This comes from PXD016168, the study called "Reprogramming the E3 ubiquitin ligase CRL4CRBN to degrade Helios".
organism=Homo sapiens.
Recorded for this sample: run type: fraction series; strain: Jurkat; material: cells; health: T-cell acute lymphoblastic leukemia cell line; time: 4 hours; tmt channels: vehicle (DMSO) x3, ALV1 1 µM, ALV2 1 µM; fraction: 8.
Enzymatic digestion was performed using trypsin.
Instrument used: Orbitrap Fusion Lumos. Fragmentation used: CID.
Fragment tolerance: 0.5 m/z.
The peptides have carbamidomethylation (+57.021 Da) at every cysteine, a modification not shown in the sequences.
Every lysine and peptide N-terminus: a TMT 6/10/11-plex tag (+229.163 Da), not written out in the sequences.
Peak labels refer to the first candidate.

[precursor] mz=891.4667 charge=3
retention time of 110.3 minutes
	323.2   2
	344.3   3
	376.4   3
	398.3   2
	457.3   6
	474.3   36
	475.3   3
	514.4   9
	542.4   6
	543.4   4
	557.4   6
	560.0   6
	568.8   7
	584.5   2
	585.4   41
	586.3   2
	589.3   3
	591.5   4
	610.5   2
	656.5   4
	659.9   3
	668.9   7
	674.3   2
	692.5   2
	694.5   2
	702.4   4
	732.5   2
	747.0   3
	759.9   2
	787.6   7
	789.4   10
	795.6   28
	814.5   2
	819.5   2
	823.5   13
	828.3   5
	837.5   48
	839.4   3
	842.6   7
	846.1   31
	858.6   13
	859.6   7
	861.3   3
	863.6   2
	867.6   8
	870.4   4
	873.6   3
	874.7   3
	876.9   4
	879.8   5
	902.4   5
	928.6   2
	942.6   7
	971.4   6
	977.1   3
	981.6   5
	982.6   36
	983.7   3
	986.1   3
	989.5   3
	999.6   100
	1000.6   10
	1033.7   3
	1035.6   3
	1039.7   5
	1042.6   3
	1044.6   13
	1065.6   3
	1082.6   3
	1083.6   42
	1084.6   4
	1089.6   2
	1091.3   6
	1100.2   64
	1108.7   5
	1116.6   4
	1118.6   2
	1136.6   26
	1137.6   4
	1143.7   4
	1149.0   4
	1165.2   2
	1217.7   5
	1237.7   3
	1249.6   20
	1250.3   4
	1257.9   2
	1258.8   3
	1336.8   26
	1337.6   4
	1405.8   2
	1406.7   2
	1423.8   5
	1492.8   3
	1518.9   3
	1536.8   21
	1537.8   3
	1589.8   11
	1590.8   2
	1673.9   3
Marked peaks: y4 = 474.3, y5 +D = 589.3, y6 +L = 702.4, y7 +S = 789.4, y8 +L = 902.4, y9 +P = 999.6, y10 +H = 1136.6, y14 = 1492.8, y14++ = 747.0, y15 +P = 1589.8, y15++ = 795.6, y16++ +T = 846.1, y20++ = 1044.6, y22++ +GA = 1108.7, y23++ +I = 1165.2, b1 +N = 344.3, b3 +IG = 514.4, b4 +A = 585.4, b7 +PGQ = 867.6, b8 +D = 982.6, b9 +T = 1083.6, b11 +PG = 1237.7, b13 +VS = 1423.8, b14 +L = 1536.8, b15++ +H = 837.5, b17++ +PL = 942.6, b18++ +S = 986.1, b20++ +LD = 1100.2, b21++ +S = 1143.7, y9-H2O = 981.6, y10-H2O = 1118.6, b9-H2O = 1065.6, b13-H2O = 1405.8, b14-H2O = 1518.9, y11 or b23++ = 1249.6, y12 or b12 = 1336.8, y4 13C = 475.3, b4 13C = 586.3, b8 13C = 983.7, y9 13C = 1000.6, b9 13C = 1084.6, y10 13C = 1137.6, b14 13C = 1537.8, y15 13C = 1590.8
Candidate: NIGAPGQDTPGVSLHPLSLDSPDR - secure, 99%
Modifications: only the fixed ones | Formula: C112[13C]4H187N32[15N]O39 | Theoretical neutral mass: 2671.3768 Da | Error: +0.5 ppm | Explained intensity: 74% | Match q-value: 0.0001 | Protein match: Rho guanine nucleotide exchange factor 1 (ARHGEF1, Q92888) | Residues: 313-336 | Species: Homo sapiens | Precursor neutral mass: 2671.378 Da